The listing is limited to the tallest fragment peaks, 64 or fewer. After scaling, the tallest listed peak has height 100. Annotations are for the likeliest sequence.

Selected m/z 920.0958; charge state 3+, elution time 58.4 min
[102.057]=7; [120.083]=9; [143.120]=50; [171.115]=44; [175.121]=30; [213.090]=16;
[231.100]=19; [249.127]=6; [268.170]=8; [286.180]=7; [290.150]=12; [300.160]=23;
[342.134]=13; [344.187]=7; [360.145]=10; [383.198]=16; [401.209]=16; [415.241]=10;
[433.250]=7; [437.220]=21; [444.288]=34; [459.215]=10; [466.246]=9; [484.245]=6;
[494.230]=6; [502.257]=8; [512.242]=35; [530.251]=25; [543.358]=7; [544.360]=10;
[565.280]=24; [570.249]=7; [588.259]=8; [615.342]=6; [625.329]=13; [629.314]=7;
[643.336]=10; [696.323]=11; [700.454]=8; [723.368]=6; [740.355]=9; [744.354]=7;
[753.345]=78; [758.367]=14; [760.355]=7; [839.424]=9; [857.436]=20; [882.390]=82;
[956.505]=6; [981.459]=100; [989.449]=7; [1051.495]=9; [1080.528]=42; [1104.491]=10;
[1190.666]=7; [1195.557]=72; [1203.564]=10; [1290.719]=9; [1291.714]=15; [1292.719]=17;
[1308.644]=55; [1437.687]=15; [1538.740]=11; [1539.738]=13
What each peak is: 175.12 y1, 466.25 y4, 629.31 y5, 760.36 y6, 1104.49 y9, 1203.56 y10, 723.37 b6, 1051.50 b9, 102.06 imm E, 120.08 imm F
Assignment: HLC[+57.0215]LAQC[+57.0215]PAFEEVVDTQMYGFSR
Conf.: probable, 90%
Mods: carbamidomethylation on C3 and carbamidomethylation on C7
Molecular formula: C120H180N32O37S3
Mass error: +11.1 ppm
Intensity explained: 9%
Cleavages seen: 8 of 22
Residues the ladder does not order: H1-Q6, C7-A9, F10-V13, D15-Q17, G20-S22
Further peaks fit a co-eluting peptide: GIETELDVVEGMQFDR, charge 2, m/z 919.45; its peaks: 171.12 b2, 290.15 y2, 300.16 b3, 401.21 b4, 437.22 y3, 530.25 b5, 565.28 y4, 643.34 b6, 696.32 y5, 753.35 y6, 758.37 b7, 857.44 b8, 882.39 y7, 956.51 b9, 981.46 y8, 1080.53 y9, 1195.56 y10, 1308.64 y11, 1437.69 y12, 1538.74 y13

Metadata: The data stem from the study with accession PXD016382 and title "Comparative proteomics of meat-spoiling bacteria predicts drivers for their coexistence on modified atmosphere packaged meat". Recorded for this sample: material: bacterial cells; medium: meat simulation medium; time: exponential growth phase. The proteins had been digested by trypsin. These are HCD spectra acquired on Q Exactive HF-X.